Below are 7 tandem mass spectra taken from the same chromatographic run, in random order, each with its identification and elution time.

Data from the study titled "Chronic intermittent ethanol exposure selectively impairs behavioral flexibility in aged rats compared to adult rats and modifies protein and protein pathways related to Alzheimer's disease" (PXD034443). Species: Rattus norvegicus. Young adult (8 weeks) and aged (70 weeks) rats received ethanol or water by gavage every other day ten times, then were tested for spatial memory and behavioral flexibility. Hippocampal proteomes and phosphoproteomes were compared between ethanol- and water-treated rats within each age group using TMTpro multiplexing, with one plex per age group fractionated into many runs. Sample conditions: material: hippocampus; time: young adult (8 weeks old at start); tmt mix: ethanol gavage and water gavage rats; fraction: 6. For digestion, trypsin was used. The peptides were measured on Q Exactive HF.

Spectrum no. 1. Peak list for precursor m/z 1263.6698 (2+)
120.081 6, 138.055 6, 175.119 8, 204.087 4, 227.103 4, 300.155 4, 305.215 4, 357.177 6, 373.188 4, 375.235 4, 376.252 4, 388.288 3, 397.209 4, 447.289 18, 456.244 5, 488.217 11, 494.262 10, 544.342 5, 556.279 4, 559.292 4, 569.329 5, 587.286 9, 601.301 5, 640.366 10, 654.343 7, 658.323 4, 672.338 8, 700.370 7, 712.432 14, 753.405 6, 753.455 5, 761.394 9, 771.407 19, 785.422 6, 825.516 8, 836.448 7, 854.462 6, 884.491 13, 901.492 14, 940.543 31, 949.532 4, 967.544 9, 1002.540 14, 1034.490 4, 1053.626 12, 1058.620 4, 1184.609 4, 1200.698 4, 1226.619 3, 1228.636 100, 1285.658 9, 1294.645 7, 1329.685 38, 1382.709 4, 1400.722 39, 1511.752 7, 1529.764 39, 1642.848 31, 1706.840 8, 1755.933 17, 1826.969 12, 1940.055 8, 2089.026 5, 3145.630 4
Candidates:
* MGVEAVLALLEATPETPAC(cam)VVSLR (99%)
Ion assignments:
175.12: y1
375.24: y3
901.49: y8
1002.54: y9
1228.64: y11
1329.69: y12
1400.72: y13
1529.76: y14
1642.85: y15
1755.93: y16
1826.97: y17
1940.06: y18
488.22: b5
587.29: b6
700.37: b7
771.41: b8
884.49: b9
1382.71: y13-H2O
1511.75: y14-H2O
559.29: a6
227.10: int(PE)
300.16: int(VEA)
357.18: int(GVEA)
Recorded at 107.4 min

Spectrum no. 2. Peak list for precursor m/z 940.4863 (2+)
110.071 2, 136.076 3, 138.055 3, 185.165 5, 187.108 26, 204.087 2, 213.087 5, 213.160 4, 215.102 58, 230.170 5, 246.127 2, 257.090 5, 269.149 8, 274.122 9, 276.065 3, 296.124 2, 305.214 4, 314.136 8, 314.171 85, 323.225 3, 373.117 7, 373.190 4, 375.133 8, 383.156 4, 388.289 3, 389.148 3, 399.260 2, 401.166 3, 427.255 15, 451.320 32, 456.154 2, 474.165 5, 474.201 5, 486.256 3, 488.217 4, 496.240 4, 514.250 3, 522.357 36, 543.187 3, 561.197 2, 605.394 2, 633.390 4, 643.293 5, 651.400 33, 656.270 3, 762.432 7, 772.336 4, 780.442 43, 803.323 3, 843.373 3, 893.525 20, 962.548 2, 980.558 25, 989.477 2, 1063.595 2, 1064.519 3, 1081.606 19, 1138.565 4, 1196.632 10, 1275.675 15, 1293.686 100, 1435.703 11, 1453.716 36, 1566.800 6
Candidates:
* DVVIC(cam)PDTSLEEAK(tmtpro) (99%)
Ion assignments:
451.32: y1
522.36: y2
651.40: y3
780.44: y4
893.53: y5
980.56: y6
1081.61: y7
1196.63: y8
1293.69: y9
1453.72: y10
1566.80: y11
215.10: b2
314.17: b3
427.26: b4
633.39: y3-H2O
762.43: y4-H2O
962.55: y6-H2O
1063.60: y7-H2O
1275.68: y9-H2O
1435.70: y10-H2O
187.11: a2
399.26: a4
185.17: int(VI-CO)
213.09: int(PD)
213.16: int(VI)
246.13: int(IC(cam)-CO)
274.12: int(IC(cam))
296.12: int(PDT-H2O)
314.14: int(PDT)
373.12: int(C(cam)PD)
373.19: int(VIC(cam))
401.17: int(PDTS)
474.17: int(C(cam)PDT)
514.25: int(PDTSL)
643.29: int(PDTSLE)
305.21: whole tag
Recorded at 77.2 min

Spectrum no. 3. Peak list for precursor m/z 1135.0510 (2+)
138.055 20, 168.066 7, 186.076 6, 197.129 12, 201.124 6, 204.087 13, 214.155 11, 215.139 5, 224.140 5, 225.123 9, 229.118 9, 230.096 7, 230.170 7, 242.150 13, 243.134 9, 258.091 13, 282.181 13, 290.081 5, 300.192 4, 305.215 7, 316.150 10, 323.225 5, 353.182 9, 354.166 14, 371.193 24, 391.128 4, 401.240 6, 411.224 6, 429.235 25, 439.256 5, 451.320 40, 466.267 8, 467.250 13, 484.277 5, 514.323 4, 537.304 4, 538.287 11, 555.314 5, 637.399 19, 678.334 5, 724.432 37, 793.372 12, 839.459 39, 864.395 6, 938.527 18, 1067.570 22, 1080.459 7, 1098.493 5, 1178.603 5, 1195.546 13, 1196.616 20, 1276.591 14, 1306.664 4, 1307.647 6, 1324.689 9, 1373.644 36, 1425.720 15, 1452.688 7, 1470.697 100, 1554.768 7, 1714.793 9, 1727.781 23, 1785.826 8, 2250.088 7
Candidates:
* QLELAC(cam)ETQEEVDSWK(tmtpro) (99%)
Ion assignments:
451.32: y1
637.40: y2
724.43: y3
839.46: y4
938.53: y5
1067.57: y6
1196.62: y7
1425.72: y9
1554.77: y10
1714.79: y11
1785.83: y12
242.15: b2
371.19: b3
484.28: b4
555.31: b5
1178.60: y7-H2O
1306.66: y8-H2O
1307.65: y8-NH3
224.14: b2-H2O
225.12: b2-NH3
353.18: b3-H2O
354.17: b3-NH3
466.27: b4-H2O
467.25: b4-NH3
537.30: b5-H2O
538.29: b5-NH3
214.16: a2
201.12: int(EV-CO)
215.14: int(LE-CO)
229.12: int(EV)
243.13: int(LE)
290.08: int(C(cam)E)
391.13: int(C(cam)ET)
305.22: whole tag
Recorded at 85.1 min

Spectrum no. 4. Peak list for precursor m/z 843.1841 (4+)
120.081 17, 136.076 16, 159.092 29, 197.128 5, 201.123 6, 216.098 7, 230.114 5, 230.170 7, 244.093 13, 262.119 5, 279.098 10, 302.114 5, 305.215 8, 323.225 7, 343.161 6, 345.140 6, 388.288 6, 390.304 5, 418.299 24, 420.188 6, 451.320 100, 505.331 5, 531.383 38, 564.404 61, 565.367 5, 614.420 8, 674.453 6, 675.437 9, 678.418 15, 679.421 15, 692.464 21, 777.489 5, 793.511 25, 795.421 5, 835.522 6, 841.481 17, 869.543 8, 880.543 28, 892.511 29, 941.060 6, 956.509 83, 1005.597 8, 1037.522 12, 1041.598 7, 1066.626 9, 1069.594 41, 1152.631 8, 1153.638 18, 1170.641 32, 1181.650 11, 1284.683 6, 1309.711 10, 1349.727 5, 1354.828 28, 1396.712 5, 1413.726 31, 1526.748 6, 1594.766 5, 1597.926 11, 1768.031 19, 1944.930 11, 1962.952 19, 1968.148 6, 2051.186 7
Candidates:
* (tmtpro)-ILM(ox)YDITNEESFNAVQDWSTQIK(tmtpro) (99%)
Ion assignments:
451.32: y1
564.40: y2
692.46: y3
793.51: y4
880.54: y5
1066.63: y6
1181.65: y7
1309.71: y8
418.30: b1
531.38: b2
678.42: b3
841.48: b4
956.51: b5
1069.59: b6
1170.64: b7
1284.68: b8
1413.73: b9
674.45: y3-H2O
675.44: y3-NH3
614.42: b3-CH4SO
777.49: b4-CH4SO
892.51: b5-CH4SO
1005.60: b6-CH4SO
1152.63: b7-H2O
1349.73: b9-CH4SO
1396.71: b9-NH3
1944.93: b14-NH3
390.30: a1
1041.60: a6
216.10: int(TN)
230.11: int(TQ)
244.09: int(NE)
262.12: int(FN)
279.10: int(YD)
302.11: int(DW)
343.16: int(VQD)
345.14: int(TNE)
420.19: int(SFNA)
120.08: imm F
136.08: imm Y
159.09: imm W
305.22: whole tag
Recorded at 105.6 min

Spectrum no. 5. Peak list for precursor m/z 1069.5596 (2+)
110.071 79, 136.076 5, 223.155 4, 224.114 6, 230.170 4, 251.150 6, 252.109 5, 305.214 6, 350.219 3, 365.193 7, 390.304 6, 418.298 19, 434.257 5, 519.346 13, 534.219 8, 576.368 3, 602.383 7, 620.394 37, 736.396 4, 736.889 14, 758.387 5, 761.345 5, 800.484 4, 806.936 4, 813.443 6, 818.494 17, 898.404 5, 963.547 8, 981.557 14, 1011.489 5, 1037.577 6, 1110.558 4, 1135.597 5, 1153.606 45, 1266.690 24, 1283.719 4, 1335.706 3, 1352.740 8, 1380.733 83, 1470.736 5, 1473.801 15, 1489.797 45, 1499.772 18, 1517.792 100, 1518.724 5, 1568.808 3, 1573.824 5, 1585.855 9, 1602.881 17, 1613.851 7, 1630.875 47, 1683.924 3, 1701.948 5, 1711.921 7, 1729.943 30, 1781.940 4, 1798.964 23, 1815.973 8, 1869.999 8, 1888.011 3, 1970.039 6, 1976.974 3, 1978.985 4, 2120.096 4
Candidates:
* (tmtpro)-LTTPTYGDLNHLVSATM (99%)
Ion assignments:
758.39: y7
1518.72: y14
418.30: b1
519.35: b2
620.39: b3
818.49: b5
981.56: b6
1153.61: b8
1266.69: b9
1380.73: b10
1517.79: b11
1630.88: b12
1729.94: b13
1888.01: b15
602.38: b3-H2O
800.48: b5-H2O
963.55: b6-H2O
1135.60: b8-H2O
1499.77: b11-H2O
1613.85: b12-NH3
806.94: b12-H2O++
1711.92: b13-H2O
1798.96: b14-H2O
1870.00: b15-H2O
390.30: a1
1352.74: a10
1489.80: a11
1602.88: a12
1701.95: a13
223.16: int(HL-CO)
224.11: int(NH-CO)
251.15: int(HL)
252.11: int(NH)
350.22: int(HLV)
365.19: int(LNH)
534.22: int(PTYGD)
110.07: imm H
136.08: imm Y
305.21: whole tag
Recorded at 99.1 min

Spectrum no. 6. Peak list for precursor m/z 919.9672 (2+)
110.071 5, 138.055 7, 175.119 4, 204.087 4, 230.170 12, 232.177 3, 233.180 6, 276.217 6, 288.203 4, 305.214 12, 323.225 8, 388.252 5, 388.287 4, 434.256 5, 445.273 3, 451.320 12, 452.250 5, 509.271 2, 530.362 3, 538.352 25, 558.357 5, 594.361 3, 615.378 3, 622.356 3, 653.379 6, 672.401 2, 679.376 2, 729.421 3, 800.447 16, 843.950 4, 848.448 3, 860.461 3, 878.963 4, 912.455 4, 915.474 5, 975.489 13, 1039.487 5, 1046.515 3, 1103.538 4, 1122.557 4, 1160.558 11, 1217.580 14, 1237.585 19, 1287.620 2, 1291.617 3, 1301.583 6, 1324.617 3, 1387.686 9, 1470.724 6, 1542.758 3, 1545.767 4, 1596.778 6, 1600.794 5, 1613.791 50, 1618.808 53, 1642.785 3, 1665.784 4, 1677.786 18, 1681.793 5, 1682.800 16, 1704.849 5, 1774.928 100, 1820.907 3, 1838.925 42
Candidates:
* (tmtpro)-M(ox)GLGGGMDFDSK(tmtpro) (99%)
Ion assignments:
451.32: y1
538.35: y2
653.38: y3
800.45: y4
915.47: y5
1046.52: y6
1103.54: y7
1160.56: y8
1217.58: y9
1387.69: y11
452.25: b1
509.27: b2
622.36: b3
679.38: b4
1039.49: b8
1301.58: b10
445.27: b2-CH4SO
558.36: b3-CH4SO
615.38: b4-CH4SO
672.40: b5-CH4SO
729.42: b6-CH4SO
860.46: b7-CH4SO
975.49: b8-CH4SO
1122.56: b9-CH4SO
1237.59: b10-CH4SO
1324.62: b11-CH4SO
594.36: a3
1838.93: parent
305.21: whole tag
Recorded at 72.4 min

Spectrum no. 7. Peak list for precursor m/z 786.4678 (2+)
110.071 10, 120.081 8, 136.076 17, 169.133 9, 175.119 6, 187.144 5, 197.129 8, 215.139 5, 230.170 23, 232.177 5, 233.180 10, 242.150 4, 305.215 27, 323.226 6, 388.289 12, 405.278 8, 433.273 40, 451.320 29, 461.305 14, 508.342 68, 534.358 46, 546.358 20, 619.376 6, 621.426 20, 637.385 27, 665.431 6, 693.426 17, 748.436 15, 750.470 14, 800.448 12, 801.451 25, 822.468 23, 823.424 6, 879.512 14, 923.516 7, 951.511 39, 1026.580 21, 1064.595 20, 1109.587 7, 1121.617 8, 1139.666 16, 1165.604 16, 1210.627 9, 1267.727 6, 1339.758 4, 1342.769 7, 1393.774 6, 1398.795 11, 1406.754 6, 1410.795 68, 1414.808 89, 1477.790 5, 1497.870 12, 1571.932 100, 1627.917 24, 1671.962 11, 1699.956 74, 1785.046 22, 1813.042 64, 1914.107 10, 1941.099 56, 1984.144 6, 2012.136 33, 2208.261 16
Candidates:
* (tmtpro)-QLFEELGK(tmtpro) (99%)
Ion assignments:
451.32: y1
508.34: y2
621.43: y3
750.47: y4
879.51: y5
1026.58: y6
1139.67: y7
433.27: b1
546.36: b2
693.43: b3
822.47: b4
951.51: b5
1064.60: b6
1121.62: b7
405.28: a1
665.43: a3
923.52: a5
1571.93: parent
120.08: imm F
305.22: whole tag
Recorded at 86.3 min